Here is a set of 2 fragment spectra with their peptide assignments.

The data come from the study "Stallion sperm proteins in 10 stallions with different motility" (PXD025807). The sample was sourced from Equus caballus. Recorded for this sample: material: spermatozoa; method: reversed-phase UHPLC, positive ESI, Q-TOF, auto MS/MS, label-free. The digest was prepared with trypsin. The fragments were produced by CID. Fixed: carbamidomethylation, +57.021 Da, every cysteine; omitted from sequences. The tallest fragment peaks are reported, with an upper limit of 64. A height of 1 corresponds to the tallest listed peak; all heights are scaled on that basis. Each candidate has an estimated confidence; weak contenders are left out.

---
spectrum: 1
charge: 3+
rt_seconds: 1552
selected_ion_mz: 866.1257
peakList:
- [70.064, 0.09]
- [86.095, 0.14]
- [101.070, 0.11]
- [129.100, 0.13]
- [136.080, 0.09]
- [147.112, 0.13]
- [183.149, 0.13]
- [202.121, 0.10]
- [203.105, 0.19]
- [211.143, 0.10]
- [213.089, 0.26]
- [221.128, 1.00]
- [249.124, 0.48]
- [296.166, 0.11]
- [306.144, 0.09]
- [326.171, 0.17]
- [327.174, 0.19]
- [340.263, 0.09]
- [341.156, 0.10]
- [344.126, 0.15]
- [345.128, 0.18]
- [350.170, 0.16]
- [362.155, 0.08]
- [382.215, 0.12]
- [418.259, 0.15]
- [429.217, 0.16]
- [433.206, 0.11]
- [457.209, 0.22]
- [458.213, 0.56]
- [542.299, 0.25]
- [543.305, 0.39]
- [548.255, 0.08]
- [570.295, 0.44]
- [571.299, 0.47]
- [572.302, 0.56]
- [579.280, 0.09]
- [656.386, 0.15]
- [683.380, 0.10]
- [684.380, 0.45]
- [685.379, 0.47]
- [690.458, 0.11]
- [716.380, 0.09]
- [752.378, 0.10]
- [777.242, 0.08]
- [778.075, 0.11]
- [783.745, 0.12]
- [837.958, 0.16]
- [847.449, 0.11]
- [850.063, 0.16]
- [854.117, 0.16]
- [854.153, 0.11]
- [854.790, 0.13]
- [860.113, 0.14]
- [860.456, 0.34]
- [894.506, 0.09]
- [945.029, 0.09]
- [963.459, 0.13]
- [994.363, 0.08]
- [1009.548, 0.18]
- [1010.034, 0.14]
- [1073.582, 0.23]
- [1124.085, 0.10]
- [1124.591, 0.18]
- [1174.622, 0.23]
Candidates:
  TFTTQETITNAETAKEWLLLSAK (prob. 0.90)
Modified residues: none; Cleavages seen: 9 of 22; Precursor neutral mass: 2595.355 Da; Order taken from the database: T1-F2, T9-L19, L20-A22
Ion assignments: y1 = 147.11, y4 = 418.26, y15^2 = 837.96, y16^2 = 894.51, y17^2 = 945.03, y18^2 = 1009.55, y19^2 = 1073.58, y20^2 = 1124.09, y21^2 = 1174.62, b2 = 249.12, b3 = 350.17, b5 = 579.28, b4-H2O = 433.21, a2 = 221.13, parent-H2O^3 = 860.11, parent-NH3^3 = 860.46, internal-LLL = 340.26, internal-EWL = 429.22, internal-EWLL = 542.30, immonium L/I = 86.10, immonium Q = 101.07, y20^2+i = 1124.59

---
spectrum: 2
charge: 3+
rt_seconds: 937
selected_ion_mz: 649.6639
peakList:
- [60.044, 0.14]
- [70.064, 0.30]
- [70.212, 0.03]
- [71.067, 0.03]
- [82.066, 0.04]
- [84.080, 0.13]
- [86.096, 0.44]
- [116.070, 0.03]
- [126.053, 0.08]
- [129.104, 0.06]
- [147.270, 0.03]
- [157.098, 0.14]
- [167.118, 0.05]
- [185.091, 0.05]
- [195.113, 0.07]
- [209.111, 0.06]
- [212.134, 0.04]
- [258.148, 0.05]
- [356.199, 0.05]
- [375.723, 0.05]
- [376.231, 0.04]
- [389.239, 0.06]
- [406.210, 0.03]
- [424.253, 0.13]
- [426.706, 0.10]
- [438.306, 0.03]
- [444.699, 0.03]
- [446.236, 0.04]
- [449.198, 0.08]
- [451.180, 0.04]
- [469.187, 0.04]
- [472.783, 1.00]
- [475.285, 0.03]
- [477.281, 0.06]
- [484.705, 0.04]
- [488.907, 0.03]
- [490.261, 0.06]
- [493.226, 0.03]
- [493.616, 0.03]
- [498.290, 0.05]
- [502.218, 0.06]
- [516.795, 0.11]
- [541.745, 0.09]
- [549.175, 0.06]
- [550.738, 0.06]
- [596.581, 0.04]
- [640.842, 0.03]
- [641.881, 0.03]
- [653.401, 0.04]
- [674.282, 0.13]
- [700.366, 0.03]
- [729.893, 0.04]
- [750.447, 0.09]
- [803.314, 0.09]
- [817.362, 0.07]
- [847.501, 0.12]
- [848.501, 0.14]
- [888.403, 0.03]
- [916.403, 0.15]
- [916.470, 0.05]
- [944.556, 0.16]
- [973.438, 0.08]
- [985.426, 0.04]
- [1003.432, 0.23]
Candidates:
  ADSREDEISPPPPNPVVK (prob. 0.90)
Modified residues: none; Cleavages seen: 7 of 17; Precursor neutral mass: 1945.970 Da; Order taken from the database: A1-D6, P13-K18
Ion assignments: y6 = 653.40, y7 = 750.45, y7^2 = 375.72, y8 = 847.50, y8^2 = 424.25, y9 = 944.56, y9^2 = 472.78, b6 = 674.28, b7 = 803.31, b8 = 916.40, b9 = 1003.43, b9^2 = 502.22, b10^2 = 550.74, b9-H2O = 985.43, b10-H2O^2 = 541.75, a8 = 888.40, internal-SP-CO = 157.10, internal-PP-CO = 167.12, internal-SP = 185.09, internal-PP = 195.11, internal-PPPN = 406.21, immonium S = 60.04, immonium P = 70.06, immonium K-NH3 = 84.08, immonium L/I = 86.10, immonium P+i = 71.07